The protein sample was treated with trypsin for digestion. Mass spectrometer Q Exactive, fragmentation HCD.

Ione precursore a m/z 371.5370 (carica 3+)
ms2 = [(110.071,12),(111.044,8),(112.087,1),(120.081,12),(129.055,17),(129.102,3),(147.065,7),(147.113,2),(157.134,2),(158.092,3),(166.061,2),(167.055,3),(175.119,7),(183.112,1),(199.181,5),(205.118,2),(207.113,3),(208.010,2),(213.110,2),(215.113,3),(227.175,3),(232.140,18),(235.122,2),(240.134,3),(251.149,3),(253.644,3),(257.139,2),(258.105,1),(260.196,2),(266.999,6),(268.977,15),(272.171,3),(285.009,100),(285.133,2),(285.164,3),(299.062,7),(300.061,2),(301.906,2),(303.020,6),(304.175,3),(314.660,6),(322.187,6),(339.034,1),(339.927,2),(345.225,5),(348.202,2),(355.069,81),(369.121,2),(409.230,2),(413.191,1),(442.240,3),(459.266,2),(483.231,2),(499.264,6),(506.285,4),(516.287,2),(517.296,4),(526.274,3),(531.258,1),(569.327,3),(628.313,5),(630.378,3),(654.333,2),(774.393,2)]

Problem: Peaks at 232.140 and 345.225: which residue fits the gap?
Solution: The step is 113.085; leucine or isoleucine (L/I) has residue mass 113.084 and matches it.

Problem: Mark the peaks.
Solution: 175.119 is y1 +R, 232.140 is y2 +G, 345.225 is y3 +I, 459.266 is y4 +N, 516.287 is y5 +G, 322.187 is b3 +ALH, 526.274 is b5 +FG, 654.333 is b7 +AG, 158.092 is y1-NH3, 215.113 is y2-NH3, 442.240 is y4-NH3, 499.264 is y5-NH3, 774.393 is y8-NH3, 304.175 is b3-H2O, 157.134 is a2, 413.191 is internal HFGA, 110.071 is H immonium, 112.087 is R-NH3 immonium, 120.081 is F immonium

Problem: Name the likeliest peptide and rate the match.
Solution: ALHFGAGNIGR, 99%

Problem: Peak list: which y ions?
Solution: y1, y2, y3, y4 and y5.